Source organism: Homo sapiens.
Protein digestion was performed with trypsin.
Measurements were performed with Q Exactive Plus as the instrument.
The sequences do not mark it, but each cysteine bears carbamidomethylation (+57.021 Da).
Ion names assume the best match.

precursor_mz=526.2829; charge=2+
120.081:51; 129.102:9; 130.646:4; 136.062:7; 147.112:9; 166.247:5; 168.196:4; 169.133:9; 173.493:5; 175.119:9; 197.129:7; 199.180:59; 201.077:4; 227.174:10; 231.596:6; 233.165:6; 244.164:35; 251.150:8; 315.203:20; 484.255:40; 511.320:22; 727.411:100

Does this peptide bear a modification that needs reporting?
Yes. Modification(s): phosphorylation on S4.

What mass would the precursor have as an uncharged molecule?
Applying (m/z − 1.00728) × 2 yields 1050.551 Da.

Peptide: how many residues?
Number of residues: 9.

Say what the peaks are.
147.11: y1 +K; 244.16: y2 +P; 315.20: y3 +A; 511.32: y5 +PV; 227.17: b2 +II; 129.10: y1-18; 727.41: y7-98; 199.18: a2; 169.13: internal PV-28; 197.13: internal PV; 120.08: F immonium

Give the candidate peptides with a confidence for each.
{"IIFS(+79.97)PVAPK": "99%"}

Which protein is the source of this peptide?
UDP-N-acetylglucosamine--peptide N-acetylglucosaminyltransferase 110 kDa subunit (OGT, O15294), residues 900 to 908.